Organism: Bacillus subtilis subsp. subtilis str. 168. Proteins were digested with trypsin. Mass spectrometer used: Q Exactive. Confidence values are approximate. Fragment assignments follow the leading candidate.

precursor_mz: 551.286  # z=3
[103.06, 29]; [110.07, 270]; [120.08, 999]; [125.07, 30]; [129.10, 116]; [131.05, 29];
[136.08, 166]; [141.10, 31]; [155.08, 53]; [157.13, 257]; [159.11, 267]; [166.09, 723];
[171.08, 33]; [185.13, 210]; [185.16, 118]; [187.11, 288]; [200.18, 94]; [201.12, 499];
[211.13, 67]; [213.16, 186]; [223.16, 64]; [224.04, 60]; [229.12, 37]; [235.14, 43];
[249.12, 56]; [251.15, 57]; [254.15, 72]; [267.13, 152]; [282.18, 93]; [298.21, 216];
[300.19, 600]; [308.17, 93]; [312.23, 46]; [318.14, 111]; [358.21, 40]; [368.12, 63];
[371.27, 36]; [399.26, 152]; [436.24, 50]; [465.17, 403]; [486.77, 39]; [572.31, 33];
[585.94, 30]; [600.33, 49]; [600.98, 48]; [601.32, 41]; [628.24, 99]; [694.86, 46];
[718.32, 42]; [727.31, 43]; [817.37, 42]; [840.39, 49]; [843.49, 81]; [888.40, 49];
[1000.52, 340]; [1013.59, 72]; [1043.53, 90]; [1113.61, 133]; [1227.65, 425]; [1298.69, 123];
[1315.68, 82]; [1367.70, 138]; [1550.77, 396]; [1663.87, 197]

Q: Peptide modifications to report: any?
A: Nope.

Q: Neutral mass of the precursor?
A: 1650.836 Da; that is (m/z − 1.00728) times 3.

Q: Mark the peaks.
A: 166.09 = y1 +F | 267.13 = y2 +T | 185.13 = b2 +AL | 298.21 = b3 +I | 436.24 = b8²⁺ | 1000.52 = b9 +E | 1113.61 = b10 +L | 1227.65 = b11 +N | 1298.69 = b12 +A | 249.12 = y2-H2O | 1367.70 = b13-H2O | 157.13 = a2 | 223.16 = int LH-CO | 251.15 = int LH | 110.07 = imm H | 120.08 = imm F

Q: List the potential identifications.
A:
1. ALILHADHELNASTF - 99%